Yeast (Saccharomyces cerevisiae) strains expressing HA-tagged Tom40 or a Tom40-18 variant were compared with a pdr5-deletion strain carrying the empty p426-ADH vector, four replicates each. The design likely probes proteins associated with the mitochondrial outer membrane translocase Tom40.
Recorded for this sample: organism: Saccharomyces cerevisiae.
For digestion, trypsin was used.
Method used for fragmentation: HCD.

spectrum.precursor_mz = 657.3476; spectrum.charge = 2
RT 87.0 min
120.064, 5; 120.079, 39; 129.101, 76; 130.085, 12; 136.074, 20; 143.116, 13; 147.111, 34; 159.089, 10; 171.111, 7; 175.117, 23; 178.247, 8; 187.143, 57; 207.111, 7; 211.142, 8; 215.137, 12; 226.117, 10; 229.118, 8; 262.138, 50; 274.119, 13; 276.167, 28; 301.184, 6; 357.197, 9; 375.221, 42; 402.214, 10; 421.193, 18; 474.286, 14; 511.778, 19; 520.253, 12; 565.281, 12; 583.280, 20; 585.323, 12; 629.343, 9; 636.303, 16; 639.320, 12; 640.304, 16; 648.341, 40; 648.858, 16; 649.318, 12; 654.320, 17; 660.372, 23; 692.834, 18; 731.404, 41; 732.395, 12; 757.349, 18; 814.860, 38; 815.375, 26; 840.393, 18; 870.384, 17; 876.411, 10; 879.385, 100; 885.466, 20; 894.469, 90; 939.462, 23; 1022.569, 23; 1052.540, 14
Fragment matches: [(894.469, "y7"), (129.101, "y1-H2O"), (262.138, "y2"), (375.221, "y3"), (731.404, "y6"), (648.341, "precursor-H2O^2"), (120.079, "imm(F)"), (147.111, "y1"), (276.167, "internal FK"), (1022.569, "y8"), (660.372, "y5"), (939.462, "b8"), (136.074, "imm(Y)"), (583.280, "b5"), (511.778, "y8^2"), (840.393, "b7"), (654.320, "b6"), (636.303, "b6-H2O"), (1052.540, "b9"), (474.286, "y4"), (274.119, "b3-H2O"), (520.253, "internal YAWV"), (130.085, "y1-NH3"), (585.323, "y9^2"), (565.281, "b5-H2O"), (402.214, "b4-H2O"), (159.089, "imm(W)"), (357.197, "y6-H2O^2"), (229.118, "internal LD")]
ID: GSFKYAWVLDK (0.99)
Elemental formula: C64H92N14O16
Bond coverage: 9 of 10
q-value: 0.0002
Observed mass: 1312.681 Da
Order not shown by the fragments: G1-S2